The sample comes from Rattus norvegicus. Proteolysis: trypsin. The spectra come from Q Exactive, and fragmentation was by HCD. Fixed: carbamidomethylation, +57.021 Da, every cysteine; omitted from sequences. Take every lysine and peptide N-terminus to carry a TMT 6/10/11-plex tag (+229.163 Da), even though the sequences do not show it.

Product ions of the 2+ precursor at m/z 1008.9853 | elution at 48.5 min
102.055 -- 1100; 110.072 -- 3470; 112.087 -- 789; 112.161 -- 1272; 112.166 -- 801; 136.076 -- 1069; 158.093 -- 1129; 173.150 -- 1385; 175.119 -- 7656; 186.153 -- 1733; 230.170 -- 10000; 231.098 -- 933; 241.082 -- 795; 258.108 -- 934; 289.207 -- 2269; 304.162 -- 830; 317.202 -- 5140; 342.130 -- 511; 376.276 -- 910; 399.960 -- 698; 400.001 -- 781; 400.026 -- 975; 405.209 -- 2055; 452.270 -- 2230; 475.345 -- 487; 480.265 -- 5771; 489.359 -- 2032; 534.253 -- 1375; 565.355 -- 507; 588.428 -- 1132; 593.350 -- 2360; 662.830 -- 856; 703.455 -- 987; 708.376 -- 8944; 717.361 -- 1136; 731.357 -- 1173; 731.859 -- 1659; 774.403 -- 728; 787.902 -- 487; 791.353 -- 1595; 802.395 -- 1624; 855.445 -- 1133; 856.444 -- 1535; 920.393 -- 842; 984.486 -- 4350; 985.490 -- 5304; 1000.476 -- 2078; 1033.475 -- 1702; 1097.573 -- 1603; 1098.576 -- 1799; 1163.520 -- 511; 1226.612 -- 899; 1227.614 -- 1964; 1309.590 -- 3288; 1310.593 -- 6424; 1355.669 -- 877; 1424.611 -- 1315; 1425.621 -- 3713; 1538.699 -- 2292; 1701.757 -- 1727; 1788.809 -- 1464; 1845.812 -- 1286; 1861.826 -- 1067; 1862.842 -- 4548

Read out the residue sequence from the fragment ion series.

A neutral mass of 2015.956 Da follows from the precursor at m/z 1008.9853 with charge 2+.

y fragments, read from the C-terminus, starting with one water and one proton (19.018):
y1 175.119: +156.101 = R
y2 304.162: +129.043 = E
y3 405.209: +101.047 = T
y4 534.253: +129.044 = E
y6 791.353: +257.100 = a gap, perhaps A + W, or C(+57.02) + P, or E + Q
y7 920.393: +129.040 = E
y8 1033.475: +113.082 = L/I
y10 1309.590: +276.115 = a gap, perhaps E + F
y11 1424.611: +115.021 = D
MH+ exceeds the last y ion by 592.35, corresponding to unidentified residues

From a start of one proton (1.007), the b ions read from the N-terminal end:
b1 317.202: +316.195 = S with the terminal +229.16
b2 480.265: +163.063 = Y
b3 593.350: +113.085 = L/I
b4 708.376: +115.026 = D
b5 855.445: +147.069 = F
b6 984.486: +129.041 = E
b7 1097.573: +113.087 = L/I
b8 1226.612: +129.039 = E

Putting the steps together: SYLDFELE{257.100}ETER. This is not a full sequence. Any L could be I.

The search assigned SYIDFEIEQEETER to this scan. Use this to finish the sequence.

The gap of 257.100 is QE, calculated 257.101.
Its calculated mass is 2015.953 Da, and the precursor gives 2015.956.

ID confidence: very strong
What each peak is: 230.17 [tag ion], 708.38 [b4+], 175.12 [y1+], 480.27 [b2+], 985.49 [b6+ isotope], 317.20 [b1+], 984.49 [b6+], 1309.59 [y10+], 593.35 [b3+], 289.21 [a1+], 452.27 [a2+], 1000.48 [precursor-NH3++], 405.21 [y3+], 1098.58 [b7+ isotope], 1033.48 [y8+], 1097.57 [b7+], 791.35 [y6+], 534.25 [y4+], 1424.61 [y11+], 855.45 [b5+], 158.09 [y1-NH3+], 102.06 [imm E], 136.08 [imm Y], 258.11 [int EQ], 231.10 [int ET], 1226.61 [b8+], 920.39 [y7+], 304.16 [y2+], 112.09 [imm R-NH3], 565.36 [a3+]